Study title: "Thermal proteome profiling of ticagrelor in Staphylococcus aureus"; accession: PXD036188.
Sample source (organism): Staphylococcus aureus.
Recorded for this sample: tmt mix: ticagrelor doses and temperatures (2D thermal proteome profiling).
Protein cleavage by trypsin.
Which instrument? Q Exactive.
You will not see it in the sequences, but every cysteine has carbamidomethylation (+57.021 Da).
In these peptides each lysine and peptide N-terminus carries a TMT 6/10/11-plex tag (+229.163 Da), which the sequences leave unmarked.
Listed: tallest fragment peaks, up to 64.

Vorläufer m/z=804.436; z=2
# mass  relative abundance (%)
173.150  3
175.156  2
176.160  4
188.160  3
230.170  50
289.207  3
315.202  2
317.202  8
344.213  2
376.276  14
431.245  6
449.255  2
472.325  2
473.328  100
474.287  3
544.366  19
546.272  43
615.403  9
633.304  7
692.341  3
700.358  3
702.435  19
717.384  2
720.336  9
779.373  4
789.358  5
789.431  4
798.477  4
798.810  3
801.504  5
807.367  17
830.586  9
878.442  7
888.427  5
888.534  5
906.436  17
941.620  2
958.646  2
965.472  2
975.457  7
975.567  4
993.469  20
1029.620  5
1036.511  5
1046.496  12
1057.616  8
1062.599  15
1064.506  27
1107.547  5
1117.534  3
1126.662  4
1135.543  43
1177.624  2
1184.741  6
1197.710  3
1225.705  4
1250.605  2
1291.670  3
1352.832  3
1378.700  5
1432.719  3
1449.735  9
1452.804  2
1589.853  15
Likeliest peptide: SNDSSSVSAAPK (high, 99%)
Modifications: only the fixed ones; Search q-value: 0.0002; Species: Staphylococcus aureus; Order taken from the database: none
Labelled peaks:
| m/z | ion |
|---|---|
| 230.170 | whole tag |
| 289.207 | a(1)+ |
| 317.202 | b(1)+ |
| 376.276 | y(1)+ |
| 431.245 | b(2)+ |
| 473.328 | y(2)+ |
| 544.366 | y(3)+ |
| 546.272 | b(3)+ |
| 615.403 | y(4)+ |
| 633.304 | b(4)+ |
| 692.341 | a(5)+ |
| 702.435 | y(5)+ |
| 720.336 | b(5)+ |
| 779.373 | a(6)+ |
| 789.358 | b(6)-H2O+ |
| 801.504 | y(6)+ |
| 807.367 | b(6)+ |
| 878.442 | a(7)+ |
| 888.427 | b(7)-H2O+ |
| 888.534 | y(7)+ |
| 906.436 | b(7)+ |
| 965.472 | a(8)+ |
| 975.457 | b(8)-H2O+ |
| 975.567 | y(8)+ |
| 993.469 | b(8)+ |
| 1036.511 | a(9)+ |
| 1046.496 | b(9)-H2O+ |
| 1062.599 | y(9)+ |
| 1064.506 | b(9)+ |
| 1107.547 | a(10)+ |
| 1117.534 | b(10)-H2O+ |
| 1135.543 | b(10)+ |
| 1177.624 | y(10)+ |
| 1291.670 | y(11)+ |